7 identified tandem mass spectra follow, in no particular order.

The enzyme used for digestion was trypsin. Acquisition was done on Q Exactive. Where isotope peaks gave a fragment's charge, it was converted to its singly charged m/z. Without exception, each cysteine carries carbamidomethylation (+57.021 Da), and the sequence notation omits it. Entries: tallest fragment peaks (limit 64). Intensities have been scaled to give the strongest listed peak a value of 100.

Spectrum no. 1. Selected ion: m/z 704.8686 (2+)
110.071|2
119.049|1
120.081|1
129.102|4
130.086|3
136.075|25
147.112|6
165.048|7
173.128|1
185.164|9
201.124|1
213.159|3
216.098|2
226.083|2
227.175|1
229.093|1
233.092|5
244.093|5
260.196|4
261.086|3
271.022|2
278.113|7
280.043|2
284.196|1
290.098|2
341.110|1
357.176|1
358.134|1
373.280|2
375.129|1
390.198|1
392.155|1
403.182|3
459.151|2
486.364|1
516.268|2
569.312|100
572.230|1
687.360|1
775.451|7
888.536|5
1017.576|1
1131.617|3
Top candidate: YNNELSSDLIIK (99%)
Marked peaks:
immonium Y: 136.075
b2: 278.113
y7: 775.451
y1: 147.112
y8: 888.536
y2: 260.196
y1-H2O: 129.102
y1-NH3: 130.086
y10: 1131.617
b2-NH3: 261.086
int LSSD: 403.182
y3: 373.280
int SSD: 290.098
b3: 392.155
y9: 1017.576
y4: 486.364
int NNE: 358.134
int NEL: 357.176
b3-NH3: 375.129

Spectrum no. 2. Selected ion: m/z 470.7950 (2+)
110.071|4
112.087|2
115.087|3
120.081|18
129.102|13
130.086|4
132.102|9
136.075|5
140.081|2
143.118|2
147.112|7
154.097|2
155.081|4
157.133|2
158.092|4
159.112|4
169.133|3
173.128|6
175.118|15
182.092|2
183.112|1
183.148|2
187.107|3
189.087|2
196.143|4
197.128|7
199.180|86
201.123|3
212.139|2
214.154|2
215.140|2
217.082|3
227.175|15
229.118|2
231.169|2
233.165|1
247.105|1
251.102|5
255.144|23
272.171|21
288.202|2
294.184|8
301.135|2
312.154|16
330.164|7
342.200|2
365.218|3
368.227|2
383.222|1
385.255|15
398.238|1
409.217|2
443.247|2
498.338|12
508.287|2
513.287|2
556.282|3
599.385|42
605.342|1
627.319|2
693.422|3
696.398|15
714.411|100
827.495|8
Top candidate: LIDTIIPR (99%)
Marked peaks:
y6: 714.411
a2: 199.180
y5: 599.385
y2-NH3: 255.144
y2: 272.171
int IDT-H2O: 312.154
b2: 227.175
y6-H2O: 696.398
y1: 175.118
y3: 385.255
y4: 498.338
y7: 827.495
int TI-H2O: 197.128
int IDT: 330.164
y1-NH3: 158.092
int DT: 217.082
int ID-CO: 201.123
immonium R-NH3: 112.087
b4: 443.247
y3-NH3: 368.227
int ID: 229.118
int TI: 215.140
b3: 342.200
int DT-CO: 189.087

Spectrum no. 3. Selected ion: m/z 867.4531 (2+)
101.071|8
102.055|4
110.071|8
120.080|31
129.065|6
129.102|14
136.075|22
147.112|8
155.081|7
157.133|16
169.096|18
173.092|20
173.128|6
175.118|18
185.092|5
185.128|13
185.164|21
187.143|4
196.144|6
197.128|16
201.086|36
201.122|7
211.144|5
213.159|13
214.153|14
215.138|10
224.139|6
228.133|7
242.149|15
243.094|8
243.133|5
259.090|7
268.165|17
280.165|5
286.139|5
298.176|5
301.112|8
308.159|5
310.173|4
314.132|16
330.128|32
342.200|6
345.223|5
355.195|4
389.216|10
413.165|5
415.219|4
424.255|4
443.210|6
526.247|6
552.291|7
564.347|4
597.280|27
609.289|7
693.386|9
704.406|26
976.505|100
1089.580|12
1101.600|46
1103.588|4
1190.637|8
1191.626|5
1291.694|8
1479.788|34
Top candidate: AEELTTLPADEILYR (99%)
Marked peaks:
y8: 976.505
b2: 201.086
b3: 330.128
immonium Y: 136.075
a2: 173.092
y1: 175.118
y9: 1089.580
y5: 693.386
y10: 1190.637
y11: 1291.694
b4: 443.210
b5-H2O: 526.247
int PADE: 413.165
a4: 415.219
immonium E: 102.055
y4: 564.347

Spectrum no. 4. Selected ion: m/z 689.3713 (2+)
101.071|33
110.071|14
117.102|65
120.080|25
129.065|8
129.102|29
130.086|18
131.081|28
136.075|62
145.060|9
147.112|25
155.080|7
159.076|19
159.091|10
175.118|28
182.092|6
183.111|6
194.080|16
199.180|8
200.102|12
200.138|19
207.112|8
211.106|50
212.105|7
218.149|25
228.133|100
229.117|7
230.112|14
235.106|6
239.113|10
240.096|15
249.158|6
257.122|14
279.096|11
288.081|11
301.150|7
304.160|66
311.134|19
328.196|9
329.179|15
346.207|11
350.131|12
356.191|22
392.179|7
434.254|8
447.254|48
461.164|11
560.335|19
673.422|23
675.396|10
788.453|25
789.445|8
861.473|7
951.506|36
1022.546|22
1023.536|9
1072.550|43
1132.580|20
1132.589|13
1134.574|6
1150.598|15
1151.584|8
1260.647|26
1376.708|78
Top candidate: VQQAYDLLTQAK (99%)
Marked peaks:
b2: 228.133
immonium Y: 136.075
b2-NH3: 211.106
y4: 447.254
y8: 951.506
immonium Q: 101.071
y1-H2O: 129.102
y11-H2O: 1260.647
y7: 788.453
y1: 147.112
y2: 218.149
y6: 673.422
b3: 356.191
y9: 1022.546
y5: 560.335
a2: 200.138
y1-NH3: 130.086
y3-NH3: 329.179
y10: 1150.598
int QQ: 257.122
int TQ: 230.112
y10-H2O: 1132.589
int AYD: 350.131
int QA: 200.102
int YD: 279.096
y3: 346.207
a3: 328.196
int AY-CO: 207.112
int DL: 229.117
int TQA: 301.150
int YDL: 392.179
int AY: 235.106

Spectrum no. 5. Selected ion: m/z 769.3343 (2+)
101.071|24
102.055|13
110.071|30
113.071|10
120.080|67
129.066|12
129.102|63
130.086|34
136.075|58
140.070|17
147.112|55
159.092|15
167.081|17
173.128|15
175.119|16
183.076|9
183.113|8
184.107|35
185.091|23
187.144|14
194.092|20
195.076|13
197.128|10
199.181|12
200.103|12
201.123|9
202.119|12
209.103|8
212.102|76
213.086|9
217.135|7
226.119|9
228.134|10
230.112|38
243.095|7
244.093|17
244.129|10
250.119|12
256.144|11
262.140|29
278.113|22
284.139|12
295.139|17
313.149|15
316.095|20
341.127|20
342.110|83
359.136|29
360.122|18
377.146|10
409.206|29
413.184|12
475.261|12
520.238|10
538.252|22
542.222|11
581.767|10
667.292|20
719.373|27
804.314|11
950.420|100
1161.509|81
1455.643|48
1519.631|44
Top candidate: QTM(+15.99)PNPWEEFDK (99%)
Marked peaks:
y7: 950.420
y9: 1161.509
b2-H2O: 212.102
immonium F: 120.080
y1-H2O: 129.102
y1: 147.112
b2: 230.112
y1-NH3: 130.086
y2: 262.140
b3-H2O: 359.136
y3: 409.206
a1: 101.071
y4: 538.252
y5: 667.292
b3-NH3: 360.122
immonium W: 159.092
b3-CH4SO: 313.149
immonium E: 102.055
a2: 202.119
int PW: 284.139
int PWEEFD: 804.314
int PWEE: 542.222
int PW-CO: 256.144
b3: 377.146
y4-H2O: 520.238
y2-H2O: 244.129
b2-NH3: 213.086

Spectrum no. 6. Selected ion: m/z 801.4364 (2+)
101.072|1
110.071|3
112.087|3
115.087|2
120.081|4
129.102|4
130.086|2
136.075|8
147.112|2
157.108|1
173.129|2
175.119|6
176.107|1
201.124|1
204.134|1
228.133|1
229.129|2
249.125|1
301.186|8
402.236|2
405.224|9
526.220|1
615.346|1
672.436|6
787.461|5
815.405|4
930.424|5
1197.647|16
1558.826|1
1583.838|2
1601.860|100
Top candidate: FTRPPTDDILSIAR (90%)
Marked peaks:
prec: 1601.860
y11: 1197.647
b3: 405.224
y6: 672.436
y1: 175.119
y7: 787.461
b8: 930.424
b7: 815.405
immonium F: 120.081
immonium R-NH3: 112.087
y2-NH3: 229.129
y1-H2O: 157.108
b2: 249.125

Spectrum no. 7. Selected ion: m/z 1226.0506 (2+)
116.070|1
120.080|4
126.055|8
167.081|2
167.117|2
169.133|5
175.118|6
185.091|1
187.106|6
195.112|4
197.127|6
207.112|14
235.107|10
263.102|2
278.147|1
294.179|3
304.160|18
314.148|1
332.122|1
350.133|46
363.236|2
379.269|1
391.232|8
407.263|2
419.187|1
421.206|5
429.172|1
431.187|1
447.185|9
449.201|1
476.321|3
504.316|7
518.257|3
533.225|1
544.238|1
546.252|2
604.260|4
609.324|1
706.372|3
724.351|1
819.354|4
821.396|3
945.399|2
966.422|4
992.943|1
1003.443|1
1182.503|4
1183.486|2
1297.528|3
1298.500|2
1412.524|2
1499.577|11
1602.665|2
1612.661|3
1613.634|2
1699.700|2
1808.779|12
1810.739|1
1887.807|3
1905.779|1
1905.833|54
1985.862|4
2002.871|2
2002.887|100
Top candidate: SYDIPPPVIADDSDFSQANDER (90%)
Marked peaks:
y2: 304.160
y1: 175.118
y8: 966.422
y5: 604.260
immonium F: 120.080
y7: 819.354
y4: 533.225
y3: 419.187